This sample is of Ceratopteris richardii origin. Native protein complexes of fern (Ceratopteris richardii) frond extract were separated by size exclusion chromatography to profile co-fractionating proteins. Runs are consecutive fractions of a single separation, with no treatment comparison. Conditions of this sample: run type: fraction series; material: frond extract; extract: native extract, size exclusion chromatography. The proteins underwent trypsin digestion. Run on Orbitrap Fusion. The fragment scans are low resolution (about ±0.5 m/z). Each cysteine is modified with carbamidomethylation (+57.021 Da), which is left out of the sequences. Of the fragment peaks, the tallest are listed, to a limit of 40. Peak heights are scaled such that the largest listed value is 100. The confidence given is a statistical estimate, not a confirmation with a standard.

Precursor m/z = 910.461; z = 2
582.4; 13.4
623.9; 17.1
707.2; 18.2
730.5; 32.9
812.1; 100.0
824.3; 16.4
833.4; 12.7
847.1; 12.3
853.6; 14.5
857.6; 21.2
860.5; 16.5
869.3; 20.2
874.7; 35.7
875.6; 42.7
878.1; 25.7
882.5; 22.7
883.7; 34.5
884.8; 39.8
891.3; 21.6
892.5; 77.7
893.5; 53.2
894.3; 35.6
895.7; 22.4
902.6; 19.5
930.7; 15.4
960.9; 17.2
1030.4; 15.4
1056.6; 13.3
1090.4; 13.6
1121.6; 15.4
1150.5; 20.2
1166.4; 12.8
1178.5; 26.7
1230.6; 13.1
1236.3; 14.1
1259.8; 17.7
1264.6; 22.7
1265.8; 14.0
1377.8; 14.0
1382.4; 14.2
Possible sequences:
#1 ELEAINEQYPFEPLK (probable)
Modifications: none | Explained intensity: 19% | Cleavages seen: 5 of 14 | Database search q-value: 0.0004 | Order not shown by the fragments: E1-A4, E7-Q8, P10-K15
Peak annotations:
y6 730.5
y7 893.5
y7+i 894.3
b9 1090.4
y9 1150.5
y10 1264.6
y11 1377.8